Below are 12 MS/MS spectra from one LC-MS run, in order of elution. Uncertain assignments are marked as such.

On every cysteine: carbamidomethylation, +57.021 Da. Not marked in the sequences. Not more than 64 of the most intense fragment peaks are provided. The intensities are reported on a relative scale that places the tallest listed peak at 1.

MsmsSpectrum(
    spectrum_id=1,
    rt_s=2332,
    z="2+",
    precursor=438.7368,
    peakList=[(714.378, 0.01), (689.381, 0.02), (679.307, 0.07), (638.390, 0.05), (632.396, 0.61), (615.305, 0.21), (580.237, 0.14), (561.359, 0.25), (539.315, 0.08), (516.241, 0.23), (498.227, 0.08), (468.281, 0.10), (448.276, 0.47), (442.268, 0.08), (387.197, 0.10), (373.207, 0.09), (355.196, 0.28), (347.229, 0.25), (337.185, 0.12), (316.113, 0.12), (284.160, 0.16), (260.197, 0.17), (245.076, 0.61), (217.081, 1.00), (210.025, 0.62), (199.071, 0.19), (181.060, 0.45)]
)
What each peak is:
* 260.197 = y_2
* 347.229 = y_3
* 448.276 = y_4
* 561.359 = y_5
* 632.396 = y_6
* 245.076 = b_2
* 316.113 = b_3
* 217.081 = a_2
* 373.207 = internal-AITS
Proposed peptides: {"DEAITSIK": "99%"}
Error: -1.1 ppm
Cleavage: one end was not made by the enzyme

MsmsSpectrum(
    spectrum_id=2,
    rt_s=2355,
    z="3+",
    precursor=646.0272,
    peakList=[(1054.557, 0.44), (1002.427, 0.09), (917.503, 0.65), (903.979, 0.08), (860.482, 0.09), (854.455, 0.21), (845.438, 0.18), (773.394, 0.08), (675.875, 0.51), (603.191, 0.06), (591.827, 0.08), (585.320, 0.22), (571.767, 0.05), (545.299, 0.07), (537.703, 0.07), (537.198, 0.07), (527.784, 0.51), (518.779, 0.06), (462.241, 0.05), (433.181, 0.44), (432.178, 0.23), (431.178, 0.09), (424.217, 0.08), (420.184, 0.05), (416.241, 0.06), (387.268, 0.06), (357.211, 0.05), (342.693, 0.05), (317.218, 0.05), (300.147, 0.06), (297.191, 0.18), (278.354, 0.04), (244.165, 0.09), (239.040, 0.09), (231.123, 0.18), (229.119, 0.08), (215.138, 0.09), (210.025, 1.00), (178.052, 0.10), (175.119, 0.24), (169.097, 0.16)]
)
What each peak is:
* 175.119 = y_1
* 387.268 = y_3
* 860.482 = y_8
* 917.503 = y_9
* 1054.557 = y_10
* 527.784 = y_10++
* 591.827 = y_11++
* 675.875 = y_13++
* 854.455 = y_16++
* 903.979 = y_17++
* 357.211 = b_3
* 585.320 = b_5
* 518.779 = y_10-H2O++
* 845.438 = y_16-H2O++
* 169.097 = internal-PA
* 229.119 = internal-VE
* 297.191 = internal-PAK
Proposed peptides: {"KVELDPAKHGGTDTVLVR via the M+1 peak": "99%"}

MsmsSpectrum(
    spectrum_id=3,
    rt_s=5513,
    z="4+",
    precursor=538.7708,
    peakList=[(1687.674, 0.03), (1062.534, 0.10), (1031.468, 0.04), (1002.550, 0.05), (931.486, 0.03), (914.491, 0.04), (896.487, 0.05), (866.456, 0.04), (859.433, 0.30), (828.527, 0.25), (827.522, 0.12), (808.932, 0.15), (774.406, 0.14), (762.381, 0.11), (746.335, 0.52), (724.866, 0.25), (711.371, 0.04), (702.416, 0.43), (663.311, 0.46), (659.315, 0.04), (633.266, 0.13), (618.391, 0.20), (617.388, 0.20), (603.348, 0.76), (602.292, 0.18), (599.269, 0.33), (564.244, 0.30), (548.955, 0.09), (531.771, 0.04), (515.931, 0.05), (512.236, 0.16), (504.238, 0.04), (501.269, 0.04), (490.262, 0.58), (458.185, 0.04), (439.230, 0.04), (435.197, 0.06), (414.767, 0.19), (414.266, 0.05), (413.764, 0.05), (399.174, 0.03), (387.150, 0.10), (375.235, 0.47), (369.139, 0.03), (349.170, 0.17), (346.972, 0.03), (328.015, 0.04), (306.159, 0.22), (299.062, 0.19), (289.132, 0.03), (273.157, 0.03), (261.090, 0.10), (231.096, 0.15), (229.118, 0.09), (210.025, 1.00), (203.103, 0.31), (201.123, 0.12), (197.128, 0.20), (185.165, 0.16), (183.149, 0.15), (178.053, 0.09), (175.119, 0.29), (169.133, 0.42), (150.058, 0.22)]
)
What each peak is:
* 175.119 = y_1
* 306.159 = y_2
* 435.197 = y_3
* 564.244 = y_4
* 663.311 = y_5
* 762.381 = y_6
* 859.433 = y_7
* 231.096 = b_2
* 289.132 = y_2-NH3
* 203.103 = a_2
Proposed peptides: {"TEMDAFRAKIEPVVEEMR via the M+1 peak": "90%"}

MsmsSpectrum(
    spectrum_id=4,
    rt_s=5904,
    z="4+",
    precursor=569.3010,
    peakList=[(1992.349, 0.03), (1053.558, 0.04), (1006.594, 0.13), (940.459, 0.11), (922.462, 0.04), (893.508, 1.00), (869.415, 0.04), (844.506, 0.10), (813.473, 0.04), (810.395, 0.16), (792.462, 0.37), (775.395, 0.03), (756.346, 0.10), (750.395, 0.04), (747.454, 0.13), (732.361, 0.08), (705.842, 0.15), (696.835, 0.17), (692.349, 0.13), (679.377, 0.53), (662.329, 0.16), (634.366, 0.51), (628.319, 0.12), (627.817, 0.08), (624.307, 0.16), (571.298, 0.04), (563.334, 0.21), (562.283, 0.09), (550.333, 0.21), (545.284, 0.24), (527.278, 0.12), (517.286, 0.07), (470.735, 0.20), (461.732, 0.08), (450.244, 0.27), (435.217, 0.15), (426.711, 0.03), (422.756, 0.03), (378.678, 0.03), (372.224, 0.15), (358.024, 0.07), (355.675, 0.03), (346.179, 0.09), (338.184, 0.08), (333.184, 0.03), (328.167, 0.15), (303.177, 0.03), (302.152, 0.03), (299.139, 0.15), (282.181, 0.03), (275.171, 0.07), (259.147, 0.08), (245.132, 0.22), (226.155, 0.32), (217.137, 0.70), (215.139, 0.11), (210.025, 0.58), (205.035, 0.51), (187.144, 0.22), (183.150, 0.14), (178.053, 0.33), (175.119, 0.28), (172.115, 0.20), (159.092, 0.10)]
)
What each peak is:
* 175.119 = y_1
* 303.177 = y_2
* 450.244 = y_3
* 563.334 = y_4
* 634.366 = y_5
* 747.454 = y_6
* 844.506 = y_7
* 422.756 = y_7++
* 756.346 = b_6
* 378.678 = b_6++
* 869.415 = b_7
* 435.217 = b_7++
* 940.459 = b_8
* 470.735 = b_8++
* 1053.558 = b_9
* 527.278 = b_9++
* 627.817 = b_12++
* 426.711 = b_7-NH3++
* 922.462 = b_8-H2O
* 461.732 = b_8-H2O++
* 562.283 = b_10-NH3++
* 662.329 = b_13-H2O++
* 705.842 = b_14-H2O++
* 282.181 = internal-PLA
* 628.319 = b_12++ 13C
Proposed peptides: {"EEGRFHLALSGGSSPLALFQR via the M+2 peak": "99%"}

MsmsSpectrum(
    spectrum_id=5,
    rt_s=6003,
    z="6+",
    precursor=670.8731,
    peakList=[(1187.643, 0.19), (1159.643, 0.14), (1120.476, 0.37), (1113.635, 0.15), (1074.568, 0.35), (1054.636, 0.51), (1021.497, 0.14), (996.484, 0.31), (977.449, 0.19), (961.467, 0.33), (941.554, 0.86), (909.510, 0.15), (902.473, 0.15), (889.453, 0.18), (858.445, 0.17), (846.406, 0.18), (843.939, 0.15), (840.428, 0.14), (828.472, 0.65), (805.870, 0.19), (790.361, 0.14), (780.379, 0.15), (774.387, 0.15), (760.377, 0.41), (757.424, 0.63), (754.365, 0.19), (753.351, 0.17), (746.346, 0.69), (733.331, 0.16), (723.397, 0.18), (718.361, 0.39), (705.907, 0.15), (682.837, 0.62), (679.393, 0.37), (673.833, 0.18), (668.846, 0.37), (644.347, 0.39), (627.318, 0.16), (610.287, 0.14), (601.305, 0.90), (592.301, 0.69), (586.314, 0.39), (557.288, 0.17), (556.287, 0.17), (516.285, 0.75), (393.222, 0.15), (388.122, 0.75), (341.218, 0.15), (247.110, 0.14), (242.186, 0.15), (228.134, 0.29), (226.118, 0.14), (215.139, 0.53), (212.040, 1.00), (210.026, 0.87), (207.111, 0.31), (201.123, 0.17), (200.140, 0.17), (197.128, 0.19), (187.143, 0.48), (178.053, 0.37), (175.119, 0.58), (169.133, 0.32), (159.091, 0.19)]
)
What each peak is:
* 175.119 = y_1
* 516.285 = y_4
* 644.347 = y_5
* 757.424 = y_6
* 828.472 = y_7
* 941.554 = y_8
* 1054.636 = y_9
* 902.473 = b_8
* 601.305 = b_11++
* 682.837 = b_12++
* 718.361 = b_13++
* 627.318 = y_5-NH3
* 592.301 = b_11-H2O++
* 673.833 = b_12-H2O++
* 760.377 = b_14-NH3++
* 215.139 = a_2
Proposed peptides: {"ELTPRPHAGQNYATISGLRPGTEYIIKIIALQNVQR via the M+2 peak": "90%"}

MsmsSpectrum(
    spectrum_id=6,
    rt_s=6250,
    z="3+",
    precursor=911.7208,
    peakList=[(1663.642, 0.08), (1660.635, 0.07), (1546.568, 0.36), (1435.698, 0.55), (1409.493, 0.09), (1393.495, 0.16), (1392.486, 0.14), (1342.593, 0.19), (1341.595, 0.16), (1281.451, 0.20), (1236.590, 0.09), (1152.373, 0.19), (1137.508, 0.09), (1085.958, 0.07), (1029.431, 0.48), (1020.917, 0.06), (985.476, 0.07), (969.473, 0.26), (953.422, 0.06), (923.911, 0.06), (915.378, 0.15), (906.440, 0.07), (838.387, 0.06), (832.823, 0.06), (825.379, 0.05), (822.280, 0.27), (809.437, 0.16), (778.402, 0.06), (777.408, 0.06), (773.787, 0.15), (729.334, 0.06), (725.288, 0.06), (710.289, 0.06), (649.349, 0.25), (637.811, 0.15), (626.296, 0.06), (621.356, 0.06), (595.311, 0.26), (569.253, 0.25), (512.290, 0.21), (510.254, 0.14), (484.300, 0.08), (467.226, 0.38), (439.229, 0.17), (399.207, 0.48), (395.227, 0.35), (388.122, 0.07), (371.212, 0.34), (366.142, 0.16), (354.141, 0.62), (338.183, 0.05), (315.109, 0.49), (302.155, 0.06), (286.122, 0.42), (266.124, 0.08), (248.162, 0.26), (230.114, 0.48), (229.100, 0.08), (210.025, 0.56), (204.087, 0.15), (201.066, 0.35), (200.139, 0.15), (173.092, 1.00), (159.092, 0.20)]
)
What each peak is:
* 338.183 = y_2
* 838.387 = y_7
* 825.379 = b_7
* 1546.568 = b_13-NH3
Proposed peptides: {"FPFTFQGENYDGCTTQGRDDGYR via the M+2 peak": "40%"}

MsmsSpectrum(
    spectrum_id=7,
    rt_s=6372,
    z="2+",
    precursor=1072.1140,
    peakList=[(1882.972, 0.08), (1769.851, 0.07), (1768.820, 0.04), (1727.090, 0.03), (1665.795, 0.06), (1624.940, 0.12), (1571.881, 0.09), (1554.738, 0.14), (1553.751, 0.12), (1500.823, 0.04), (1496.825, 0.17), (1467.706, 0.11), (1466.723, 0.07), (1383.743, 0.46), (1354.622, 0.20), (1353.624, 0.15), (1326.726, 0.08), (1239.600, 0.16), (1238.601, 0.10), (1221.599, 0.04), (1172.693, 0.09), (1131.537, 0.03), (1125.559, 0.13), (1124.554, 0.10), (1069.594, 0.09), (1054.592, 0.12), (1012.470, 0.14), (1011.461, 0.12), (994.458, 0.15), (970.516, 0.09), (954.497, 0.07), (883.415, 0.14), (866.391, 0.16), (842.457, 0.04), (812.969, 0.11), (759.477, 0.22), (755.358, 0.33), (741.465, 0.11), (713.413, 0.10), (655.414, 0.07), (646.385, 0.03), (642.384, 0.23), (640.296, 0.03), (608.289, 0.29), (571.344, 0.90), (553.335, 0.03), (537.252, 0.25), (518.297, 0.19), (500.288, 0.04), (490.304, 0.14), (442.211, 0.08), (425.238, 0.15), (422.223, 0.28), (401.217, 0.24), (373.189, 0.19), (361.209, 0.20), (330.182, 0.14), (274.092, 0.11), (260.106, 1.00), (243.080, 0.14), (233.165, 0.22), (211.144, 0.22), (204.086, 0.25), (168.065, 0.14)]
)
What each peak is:
* 361.209 = y_3
* 571.344 = y_5
* 642.384 = y_6
* 713.413 = y_7
* 842.457 = y_8
* 970.516 = y_9
* 1069.594 = y_10
* 1326.726 = y_13
* 1383.743 = y_14
* 1496.825 = y_15
* 1624.940 = y_16
* 812.969 = y_16++
* 518.297 = b_5
* 646.385 = b_6
* 759.477 = b_7
* 1172.693 = b_12
* 1500.823 = b_15
* 1571.881 = b_16
* 553.335 = y_5-H2O
* 330.182 = b_3-H2O
* 401.217 = b_4-H2O
* 500.288 = b_5-H2O
* 741.465 = b_7-H2O
* 233.165 = a_2
* 490.304 = a_5
* 425.238 = internal-PLVD
Proposed peptides: {"FLSAVKIGSGLVQEAAPLVDK via the M+1 peak": "99%"}

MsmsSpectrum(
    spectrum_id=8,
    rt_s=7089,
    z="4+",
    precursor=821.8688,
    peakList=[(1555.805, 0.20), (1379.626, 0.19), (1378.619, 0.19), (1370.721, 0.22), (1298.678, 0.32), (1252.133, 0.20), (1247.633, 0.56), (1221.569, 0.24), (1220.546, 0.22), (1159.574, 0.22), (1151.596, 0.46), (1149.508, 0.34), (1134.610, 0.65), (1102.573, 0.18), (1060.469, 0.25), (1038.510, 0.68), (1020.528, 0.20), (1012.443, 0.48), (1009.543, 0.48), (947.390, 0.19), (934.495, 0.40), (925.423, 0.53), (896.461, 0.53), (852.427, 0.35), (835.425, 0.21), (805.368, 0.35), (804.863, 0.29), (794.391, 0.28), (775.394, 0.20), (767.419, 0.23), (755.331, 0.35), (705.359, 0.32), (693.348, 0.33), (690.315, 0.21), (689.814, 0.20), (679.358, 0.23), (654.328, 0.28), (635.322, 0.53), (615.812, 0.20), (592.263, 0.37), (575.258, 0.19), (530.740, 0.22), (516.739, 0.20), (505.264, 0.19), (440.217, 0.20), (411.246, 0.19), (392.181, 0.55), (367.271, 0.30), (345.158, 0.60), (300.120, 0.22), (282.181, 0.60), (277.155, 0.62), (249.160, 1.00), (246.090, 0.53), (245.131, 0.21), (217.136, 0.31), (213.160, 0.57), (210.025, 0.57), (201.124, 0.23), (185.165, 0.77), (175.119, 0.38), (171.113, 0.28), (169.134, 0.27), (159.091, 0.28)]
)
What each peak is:
* 175.119 = y_1
* 592.263 = y_6
* 705.359 = y_7
* 852.427 = y_8
* 1012.443 = y_9
* 1149.508 = y_10
* 575.258 = y_10++
* 1220.546 = y_11
* 1378.619 = y_13
* 689.814 = y_13++
* 755.331 = y_14++
* 804.863 = y_15++
* 1379.626 = y_25++
* 947.390 = b_8
* 1060.469 = b_9
* 530.740 = b_9++
* 159.091 = imm(W)
* 690.315 = y_13++ 13C
* 805.368 = y_15++ 13C
Proposed peptides: {"MKHECGGFLVADQW[Oxidation]VMSAAHCFLSGSEGR via the M+1 peak": "85%"}

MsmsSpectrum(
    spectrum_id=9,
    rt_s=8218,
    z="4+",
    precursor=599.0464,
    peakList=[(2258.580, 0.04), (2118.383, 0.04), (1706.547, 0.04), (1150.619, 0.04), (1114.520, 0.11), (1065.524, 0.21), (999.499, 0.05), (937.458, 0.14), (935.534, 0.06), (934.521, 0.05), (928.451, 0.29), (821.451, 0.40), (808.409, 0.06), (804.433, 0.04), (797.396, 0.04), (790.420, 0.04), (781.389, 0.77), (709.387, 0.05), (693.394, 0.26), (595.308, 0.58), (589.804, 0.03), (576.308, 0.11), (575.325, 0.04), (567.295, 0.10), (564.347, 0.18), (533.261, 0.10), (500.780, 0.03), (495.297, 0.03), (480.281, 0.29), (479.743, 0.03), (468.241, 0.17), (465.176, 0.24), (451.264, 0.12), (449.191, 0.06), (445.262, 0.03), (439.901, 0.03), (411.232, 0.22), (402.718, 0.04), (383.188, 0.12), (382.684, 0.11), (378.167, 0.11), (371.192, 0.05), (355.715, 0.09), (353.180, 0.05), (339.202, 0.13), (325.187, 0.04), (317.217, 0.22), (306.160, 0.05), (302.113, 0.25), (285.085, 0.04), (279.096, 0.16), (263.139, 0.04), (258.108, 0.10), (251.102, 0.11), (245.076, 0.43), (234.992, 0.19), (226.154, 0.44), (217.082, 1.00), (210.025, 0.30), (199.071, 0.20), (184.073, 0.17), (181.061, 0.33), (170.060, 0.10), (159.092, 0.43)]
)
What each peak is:
* 317.217 = y_3
* 480.281 = y_4
* 595.308 = y_5
* 781.389 = y_6
* 928.451 = y_7
* 999.499 = y_8
* 1114.520 = y_9
* 245.076 = b_2
* 808.409 = b_7
* 937.458 = b_8
* 1065.524 = b_9
* 533.261 = b_9++
* 589.804 = b_10++
* 382.684 = y_6-NH3++
* 217.082 = a_2
* 226.154 = internal-PK
* 251.102 = internal-DY-CO
* 258.108 = internal-EQ
* 263.139 = internal-YV
* 279.096 = internal-DY
* 302.113 = internal-WD
* 339.202 = internal-PQL
* 353.180 = internal-QLE-H2O
* 371.192 = internal-QLE
* 378.167 = internal-DYV
* 451.264 = internal-PKPQ
* 465.176 = internal-WDY
* 468.241 = internal-PQLE
* 564.347 = internal-PKPQL
* 693.394 = internal-PKPQLE
* 709.387 = internal-PQLEQL
* 159.092 = imm(W)
Proposed peptides: {"DEPKPQLEQLTDAFWDYVAK": "99%"}
Error: -0.9 ppm
Cleavage: one end was not made by the enzyme

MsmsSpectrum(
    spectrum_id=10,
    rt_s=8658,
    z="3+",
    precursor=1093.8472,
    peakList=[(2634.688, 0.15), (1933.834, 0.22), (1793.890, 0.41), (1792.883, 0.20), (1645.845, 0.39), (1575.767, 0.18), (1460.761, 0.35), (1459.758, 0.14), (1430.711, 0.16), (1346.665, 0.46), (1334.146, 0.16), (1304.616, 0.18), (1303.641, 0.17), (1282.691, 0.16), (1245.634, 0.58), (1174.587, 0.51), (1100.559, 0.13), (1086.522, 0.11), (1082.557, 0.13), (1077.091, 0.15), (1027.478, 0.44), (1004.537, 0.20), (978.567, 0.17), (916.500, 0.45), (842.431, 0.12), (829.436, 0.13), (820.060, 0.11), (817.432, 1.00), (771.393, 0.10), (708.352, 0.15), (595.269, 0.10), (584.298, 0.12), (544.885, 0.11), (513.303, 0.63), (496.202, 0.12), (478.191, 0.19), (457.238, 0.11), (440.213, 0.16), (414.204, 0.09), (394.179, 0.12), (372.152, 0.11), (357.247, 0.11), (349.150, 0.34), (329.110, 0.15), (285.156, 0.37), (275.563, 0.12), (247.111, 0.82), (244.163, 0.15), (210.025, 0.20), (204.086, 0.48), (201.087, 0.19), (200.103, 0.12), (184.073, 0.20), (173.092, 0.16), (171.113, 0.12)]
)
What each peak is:
* 247.111 = y_2
* 394.179 = y_3
* 817.432 = y_7
* 916.500 = y_8
* 1174.587 = y_10
* 1245.634 = y_11
* 1346.665 = y_12
* 1459.758 = y_13
* 1645.845 = y_15
* 1792.883 = y_16
* 1100.559 = y_20++
* 201.087 = b_2
* 372.152 = b_4
* 173.092 = a_2
* 285.156 = internal-NGL
* 1793.890 = y_16 13C
Proposed peptides: {"AENGLESFTMGVNHFADLTAEEVPRGLFPM": "90%"}
Error: -5.4 ppm
Cleavage: one end was not made by the enzyme

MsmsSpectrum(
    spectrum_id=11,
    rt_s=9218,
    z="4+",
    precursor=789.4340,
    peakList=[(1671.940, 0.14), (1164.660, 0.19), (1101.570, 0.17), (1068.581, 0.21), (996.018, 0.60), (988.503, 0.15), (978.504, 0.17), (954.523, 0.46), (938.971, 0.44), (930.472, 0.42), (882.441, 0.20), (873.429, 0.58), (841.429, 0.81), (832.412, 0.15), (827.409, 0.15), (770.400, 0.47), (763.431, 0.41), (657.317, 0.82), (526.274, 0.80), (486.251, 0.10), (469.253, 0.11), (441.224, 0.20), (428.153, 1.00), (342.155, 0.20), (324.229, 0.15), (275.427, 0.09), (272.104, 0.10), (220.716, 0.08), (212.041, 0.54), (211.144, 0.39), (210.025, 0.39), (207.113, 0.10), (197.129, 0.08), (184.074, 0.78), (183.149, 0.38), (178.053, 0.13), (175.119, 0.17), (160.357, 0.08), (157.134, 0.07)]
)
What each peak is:
* 175.119 = y_1
* 469.253 = y_3
* 526.274 = y_4
* 657.317 = y_5
* 770.400 = y_6
* 841.429 = y_7
* 954.523 = y_8
* 1164.660 = y_10
* 342.155 = b_3
* 441.224 = b_4
* 827.409 = b_8
* 882.441 = b_17++
* 938.971 = b_18++
* 873.429 = b_17-H2O++
* 930.472 = b_18-NH3++
* 183.149 = internal-LP-CO
* 211.144 = internal-LP
* 324.229 = internal-LLP
Proposed peptides: {"FGHVSEAVTIQVGHAETLLPLLALMGFFR via the M+1 peak": "90%"}

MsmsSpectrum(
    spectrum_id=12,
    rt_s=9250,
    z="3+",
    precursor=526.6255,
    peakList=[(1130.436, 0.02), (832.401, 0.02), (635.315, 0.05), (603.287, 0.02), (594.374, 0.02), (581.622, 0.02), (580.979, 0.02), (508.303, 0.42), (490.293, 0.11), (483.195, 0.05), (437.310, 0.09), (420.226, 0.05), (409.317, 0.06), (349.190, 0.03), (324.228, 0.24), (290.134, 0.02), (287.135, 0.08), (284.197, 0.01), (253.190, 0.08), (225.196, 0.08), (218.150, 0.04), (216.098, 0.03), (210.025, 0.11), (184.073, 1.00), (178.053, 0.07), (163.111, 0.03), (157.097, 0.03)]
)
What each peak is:
* 218.150 = y_2
* 349.190 = y_3
* 420.226 = y_4
* 635.315 = y_6
* 253.190 = b_2
* 324.228 = b_3
* 437.310 = b_4
* 225.196 = a_2
* 409.317 = a_4
* 287.135 = internal-SQA
Proposed peptides: {"[Delta:H(2)C(2)]-LLALYETISQAMKA": "85%"}
Error: +0.8 ppm

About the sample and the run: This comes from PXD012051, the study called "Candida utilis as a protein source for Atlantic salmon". Taxon: Salmo salar. Atlantic salmon were fed a fishmeal control diet or diets with soybean meal and/or Candida utilis yeast to study distal intestine responses and plasma proteome changes. Plasma from four fish per diet (fishmeal, soybean meal, soybean meal plus 200 g/kg C. utilis, fishmeal plus 200 g/kg C. utilis) was sampled after 30 days of feeding and analysed by label-free proteomics. The sample: material: blood plasma. Cleavage enzyme: trypsin. The spectra were recorded on Q Exactive.